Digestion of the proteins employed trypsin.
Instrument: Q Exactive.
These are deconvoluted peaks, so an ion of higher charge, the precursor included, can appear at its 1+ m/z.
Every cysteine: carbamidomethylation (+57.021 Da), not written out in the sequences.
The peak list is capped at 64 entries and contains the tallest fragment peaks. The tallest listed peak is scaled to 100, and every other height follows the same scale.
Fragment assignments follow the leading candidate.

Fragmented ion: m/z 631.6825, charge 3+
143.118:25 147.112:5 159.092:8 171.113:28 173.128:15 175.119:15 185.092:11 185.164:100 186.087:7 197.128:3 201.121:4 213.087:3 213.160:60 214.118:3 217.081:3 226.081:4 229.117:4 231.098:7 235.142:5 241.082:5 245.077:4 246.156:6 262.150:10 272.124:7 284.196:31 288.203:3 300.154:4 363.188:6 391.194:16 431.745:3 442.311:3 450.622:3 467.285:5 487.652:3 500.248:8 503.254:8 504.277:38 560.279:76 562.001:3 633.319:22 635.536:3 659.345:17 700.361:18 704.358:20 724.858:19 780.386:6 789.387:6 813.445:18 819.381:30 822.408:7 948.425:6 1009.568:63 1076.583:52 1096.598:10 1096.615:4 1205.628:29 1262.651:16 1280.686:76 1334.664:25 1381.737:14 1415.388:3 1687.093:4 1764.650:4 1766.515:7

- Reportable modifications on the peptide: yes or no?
  No, there is none to report.

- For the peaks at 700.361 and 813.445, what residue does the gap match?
  Difference 113.084, in line with leucine or isoleucine (L/I) (residue mass 113.084).

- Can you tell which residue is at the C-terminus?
  Lysine (K)

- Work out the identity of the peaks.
  147.11 is y1, 363.19 is y3, 500.25 is y4, 700.36 is y6, 813.45 is y7, 1009.57 is y9, 1096.60 is y10, 1280.69 is y12, 1381.74 is y13, 213.16 is b2, 284.20 is b3, 185.16 is a2, 143.12 is internal-VA-CO, 171.11 is internal-VA, 173.13 is internal-TV-CO, 185.09 is internal-PS, 197.13 is internal-PV, 201.12 is internal-TV, 213.09 is internal-ET-H2O, 217.08 is internal-SE, 229.12 is internal-VE, 231.10 is internal-ET, 272.12 is internal-PSS, 300.15 is internal-AVE

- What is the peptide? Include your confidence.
  - LVAVETPSSPVITVHSEK (confidence 0.99)

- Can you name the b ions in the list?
  b2 and b3.

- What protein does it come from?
  Protein mel-28 (mel-28, Q18508), residues 171 to 188.

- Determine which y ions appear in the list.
  y1, y3, y4, y6, y7, y9, y10, y12 and y13.